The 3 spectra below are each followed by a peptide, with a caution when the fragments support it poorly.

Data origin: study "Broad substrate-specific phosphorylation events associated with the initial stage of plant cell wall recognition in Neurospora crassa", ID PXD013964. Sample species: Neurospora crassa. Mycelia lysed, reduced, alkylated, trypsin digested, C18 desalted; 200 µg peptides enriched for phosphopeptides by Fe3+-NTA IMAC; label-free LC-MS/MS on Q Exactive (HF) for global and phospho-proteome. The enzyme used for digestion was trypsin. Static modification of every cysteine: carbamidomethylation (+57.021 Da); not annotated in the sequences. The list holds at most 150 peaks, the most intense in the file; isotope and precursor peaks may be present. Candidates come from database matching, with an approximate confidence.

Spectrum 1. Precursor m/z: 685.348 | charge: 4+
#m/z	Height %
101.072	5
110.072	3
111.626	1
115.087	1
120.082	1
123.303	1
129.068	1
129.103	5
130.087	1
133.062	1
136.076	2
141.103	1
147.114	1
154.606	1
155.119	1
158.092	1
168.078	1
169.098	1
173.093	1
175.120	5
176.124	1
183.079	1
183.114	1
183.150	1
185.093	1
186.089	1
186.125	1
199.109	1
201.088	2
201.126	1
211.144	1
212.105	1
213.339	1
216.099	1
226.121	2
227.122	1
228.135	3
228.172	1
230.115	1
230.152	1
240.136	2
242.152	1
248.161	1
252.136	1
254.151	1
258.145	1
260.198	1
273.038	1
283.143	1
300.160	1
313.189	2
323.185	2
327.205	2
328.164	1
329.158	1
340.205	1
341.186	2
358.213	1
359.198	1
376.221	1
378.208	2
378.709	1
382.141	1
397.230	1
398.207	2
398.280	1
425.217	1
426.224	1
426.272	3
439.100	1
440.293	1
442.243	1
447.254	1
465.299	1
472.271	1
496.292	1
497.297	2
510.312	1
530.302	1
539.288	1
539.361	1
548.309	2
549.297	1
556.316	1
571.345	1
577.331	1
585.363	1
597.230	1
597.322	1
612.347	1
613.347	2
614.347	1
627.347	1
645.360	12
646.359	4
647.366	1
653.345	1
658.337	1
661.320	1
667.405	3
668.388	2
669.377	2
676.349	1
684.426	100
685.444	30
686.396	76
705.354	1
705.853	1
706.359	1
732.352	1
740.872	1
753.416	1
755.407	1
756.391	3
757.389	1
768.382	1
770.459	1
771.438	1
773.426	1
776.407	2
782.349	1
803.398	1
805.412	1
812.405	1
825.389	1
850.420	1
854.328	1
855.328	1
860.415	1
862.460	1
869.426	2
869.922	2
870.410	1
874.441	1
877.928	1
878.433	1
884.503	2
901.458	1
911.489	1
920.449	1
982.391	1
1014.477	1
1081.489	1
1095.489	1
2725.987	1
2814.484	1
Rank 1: EAVKETLIGSDEHAAADQVQPTAQTK at M+1
Reliability: 98%
PTMs: none
Protein match: Mitochondrial aspartate-glutamate transporter AGC1 (NCU01241, Q1K816)
Measured neutral mass: 2737.363 Da (M+1 peak)
Assignments: y1 = 147.114 | y2 = 248.161 | y3 = 376.221 | y4 = 447.254 | y5 = 548.309 | y6 = 645.360 | y6(2+) = 323.185 | y7 = 773.426 | b2 = 201.088 | b3 = 300.160 | b6 = 658.337 | b7 = 771.438 | b8 = 884.503 | b13(2+) = 705.354 | b14(2+) = 740.872 | b17(2+) = 869.426 | y1-H2O = 129.103 | y1-NH3 = 130.087 | y2-H2O = 230.152 | y3-H2O = 358.213 | y3-NH3 = 359.198 | y5-H2O = 530.302 | y6-H2O = 627.347 | y7-H2O = 755.407 | y7-NH3 = 756.391 | y7-H2O(2+) = 378.208 | b2-H2O = 183.079 | b5-H2O = 539.288 | b7-H2O = 753.416 | b14-NH3(2+) = 732.352 | b16-NH3(2+) = 803.398 | b17-H2O(2+) = 860.415 | a2 = 173.093 | internal IGS-H2O = 240.136 | internal IGS = 258.145 | internal DEH = 382.141 | internal QPTA = 398.207 | Imm-Q = 101.072 | Imm-H = 110.072 | y7-H2O(2+) 13C = 378.709 | y6 13C = 646.359 | y6 13C2 = 647.366 | b13(2+) 13C = 705.853 | b13(2+) 13C2 = 706.359 | y7-NH3 13C = 757.389 | b17(2+) 13C = 869.922

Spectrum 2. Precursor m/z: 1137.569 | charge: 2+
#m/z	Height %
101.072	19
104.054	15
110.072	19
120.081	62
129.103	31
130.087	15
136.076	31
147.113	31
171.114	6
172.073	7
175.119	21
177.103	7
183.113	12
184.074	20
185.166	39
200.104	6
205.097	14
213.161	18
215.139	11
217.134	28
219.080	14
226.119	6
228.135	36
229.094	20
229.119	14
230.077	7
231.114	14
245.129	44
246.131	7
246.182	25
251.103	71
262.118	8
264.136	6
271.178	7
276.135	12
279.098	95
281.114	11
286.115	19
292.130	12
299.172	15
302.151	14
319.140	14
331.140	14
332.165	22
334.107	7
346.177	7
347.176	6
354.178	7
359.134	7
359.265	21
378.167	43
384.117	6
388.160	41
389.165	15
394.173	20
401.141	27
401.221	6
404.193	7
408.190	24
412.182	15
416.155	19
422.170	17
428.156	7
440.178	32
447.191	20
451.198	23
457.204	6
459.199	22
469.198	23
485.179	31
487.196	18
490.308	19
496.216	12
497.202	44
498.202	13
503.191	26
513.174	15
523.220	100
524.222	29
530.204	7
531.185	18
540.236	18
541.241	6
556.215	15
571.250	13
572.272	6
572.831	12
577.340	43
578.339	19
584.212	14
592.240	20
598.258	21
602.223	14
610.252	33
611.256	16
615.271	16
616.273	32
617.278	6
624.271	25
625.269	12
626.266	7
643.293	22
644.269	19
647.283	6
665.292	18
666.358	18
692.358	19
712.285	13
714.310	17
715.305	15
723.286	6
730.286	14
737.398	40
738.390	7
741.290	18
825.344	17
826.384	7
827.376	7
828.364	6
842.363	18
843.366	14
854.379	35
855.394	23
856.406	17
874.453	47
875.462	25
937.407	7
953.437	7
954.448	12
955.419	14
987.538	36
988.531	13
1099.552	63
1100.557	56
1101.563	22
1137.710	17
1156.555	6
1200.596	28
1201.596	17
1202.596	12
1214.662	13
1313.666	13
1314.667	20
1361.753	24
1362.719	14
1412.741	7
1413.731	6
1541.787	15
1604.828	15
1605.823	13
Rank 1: LDGGNGFAGAVITPFYDSMLVK at M+2
Reliability: 90%
PTMs: none
Protein match: Pyruvate carboxylase (suc, Q7SHV6)
Measured neutral mass: 2273.123 Da (M+2 peak)
Assignments: y1 = 147.113 | y2 = 246.182 | y3 = 359.265 | y4 = 490.308 | y5 = 577.340 | y6 = 692.358 | y9 = 1099.552 | y10 = 1200.596 | y11 = 1313.666 | y12 = 1412.741 | b2 = 229.119 | b5 = 457.204 | y1-H2O = 129.103 | y1-NH3 = 130.087 | b5-NH3 = 440.178 | b6-H2O = 496.216 | b6-NH3 = 497.202 | b7-H2O = 643.293 | b7-NH3 = 644.269 | b13-NH3 = 1156.555 | internal AGA = 200.104 | internal GAV = 228.135 | internal GGN = 229.094 | internal DGG = 230.077 | internal GFA = 276.135 | internal GGNG = 286.115 | internal AGAV = 299.172 | internal NGF = 319.140 | internal SML = 332.165 | internal DSM = 334.107 | internal TPF = 346.177 | internal PFY = 408.190 | internal DSML = 447.191 | internal PFYD = 523.220 | internal PFYDS = 610.252 | internal PFYDSM = 741.290 | Imm-M = 104.054 | Imm-F = 120.081 | Imm-Y = 136.076 | b6-NH3 13C = 498.202 | internal PFYD 13C = 524.222 | y5 13C = 578.339 | internal PFYDS 13C = 611.256 | y9 13C = 1100.557 | y9 13C2 = 1101.563 | y10 13C = 1201.596 | y10 13C2 = 1202.596 | y11 13C = 1314.667

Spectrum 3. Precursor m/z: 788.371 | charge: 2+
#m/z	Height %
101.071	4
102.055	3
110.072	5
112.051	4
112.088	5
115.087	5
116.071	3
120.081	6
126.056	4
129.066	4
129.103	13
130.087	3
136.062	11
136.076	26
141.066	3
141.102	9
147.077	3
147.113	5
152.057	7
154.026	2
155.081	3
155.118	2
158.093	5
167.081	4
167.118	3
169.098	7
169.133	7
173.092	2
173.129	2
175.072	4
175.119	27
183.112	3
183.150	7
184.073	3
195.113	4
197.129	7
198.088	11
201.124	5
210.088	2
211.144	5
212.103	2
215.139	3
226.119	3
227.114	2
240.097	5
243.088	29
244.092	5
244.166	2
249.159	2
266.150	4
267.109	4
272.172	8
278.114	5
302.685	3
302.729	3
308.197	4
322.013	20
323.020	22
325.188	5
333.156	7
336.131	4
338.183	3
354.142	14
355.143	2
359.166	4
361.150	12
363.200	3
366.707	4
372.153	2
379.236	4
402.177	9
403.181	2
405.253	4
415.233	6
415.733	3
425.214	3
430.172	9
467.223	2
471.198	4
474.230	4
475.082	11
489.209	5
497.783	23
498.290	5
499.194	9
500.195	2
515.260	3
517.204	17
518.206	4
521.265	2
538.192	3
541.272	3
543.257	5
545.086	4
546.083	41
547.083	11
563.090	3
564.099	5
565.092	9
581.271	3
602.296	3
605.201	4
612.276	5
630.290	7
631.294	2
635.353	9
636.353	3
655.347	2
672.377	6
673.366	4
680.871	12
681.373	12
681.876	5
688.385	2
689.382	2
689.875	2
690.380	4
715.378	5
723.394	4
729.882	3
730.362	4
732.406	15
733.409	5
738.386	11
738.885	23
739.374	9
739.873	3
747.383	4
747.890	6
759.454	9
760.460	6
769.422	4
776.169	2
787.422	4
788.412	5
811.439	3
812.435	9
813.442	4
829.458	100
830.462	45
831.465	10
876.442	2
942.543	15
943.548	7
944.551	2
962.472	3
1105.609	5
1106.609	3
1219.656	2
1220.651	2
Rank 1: SST[Phospho]GGYLPPPISYR at M+1
Reliability: 80%
Runners-up: S[Phospho]STGGYLPPPISYR at M+1 (5%)
Too few site-determining ions to place the modification firmly.
Protein match: Nuclear migration protein (NCU03621, Q1K7R2)
Measured neutral mass: 1574.727 Da (M+1 peak)
Assignments (first sequence): y1 = 175.119 | y2 = 338.183 | y3 = 425.214 | y5 = 635.353 | y6 = 732.406 | y7 = 829.458 | y7(2+) = 415.233 | y8 = 942.543 | y9 = 1105.609 | y11 = 1219.656 | b2 = 175.072 | y1-NH3 = 158.093 | y6-NH3 = 715.378 | y7-NH3 = 812.435 | b5-H3PO4 = 372.153 | a2 = 147.077 | parent-H3PO4(2+) = 738.885 | internal GGY = 278.114 | internal LPP = 308.197 | internal LPPP = 405.253 | internal PPPISY = 655.347 | Imm-R-NH3 = 112.088 | Imm-Y = 136.076 | y7(2+) 13C = 415.733 | y5 13C = 636.353 | y6 13C = 733.409 | y7-NH3 13C = 813.442 | y7 13C = 830.462 | y7 13C2 = 831.465 | y8 13C = 943.548 | y8 13C2 = 944.551 | y9 13C = 1106.609 | y11 13C = 1220.651